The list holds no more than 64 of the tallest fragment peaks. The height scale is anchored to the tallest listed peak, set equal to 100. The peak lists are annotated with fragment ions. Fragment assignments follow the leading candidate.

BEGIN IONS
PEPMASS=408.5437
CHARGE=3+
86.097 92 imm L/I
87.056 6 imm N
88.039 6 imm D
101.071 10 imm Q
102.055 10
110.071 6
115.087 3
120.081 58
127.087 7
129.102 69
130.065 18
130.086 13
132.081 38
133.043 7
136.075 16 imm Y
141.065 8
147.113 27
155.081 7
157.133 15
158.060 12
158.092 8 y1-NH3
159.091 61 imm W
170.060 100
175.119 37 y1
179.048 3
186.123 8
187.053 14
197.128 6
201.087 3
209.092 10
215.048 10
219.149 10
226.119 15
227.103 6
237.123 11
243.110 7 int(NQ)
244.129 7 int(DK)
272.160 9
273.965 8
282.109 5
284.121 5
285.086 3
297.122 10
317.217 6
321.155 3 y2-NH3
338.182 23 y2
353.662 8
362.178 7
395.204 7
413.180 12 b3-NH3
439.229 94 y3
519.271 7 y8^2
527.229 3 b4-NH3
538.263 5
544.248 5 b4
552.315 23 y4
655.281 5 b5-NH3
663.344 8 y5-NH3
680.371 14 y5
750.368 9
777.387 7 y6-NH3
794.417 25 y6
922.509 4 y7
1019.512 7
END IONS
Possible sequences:
- WDKNQITYR, probability 0.99
Molecular formula: C55H82N16O16
Monoisotopic mass: 1222.6095 Da
Error: -0.2 ppm
Intensity explained: 45%
Protein: 72 kDa type IV collagenase (MMP2, P08253)
Protein positions: 119-127
Taxon: Homo sapiens

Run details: In terms of species, the sample is from Homo sapiens. Proteins were cut into peptides with trypsin. Spectra were acquired on Q Exactive. Fragments with a clear isotope pattern were recalculated as singly charged ions.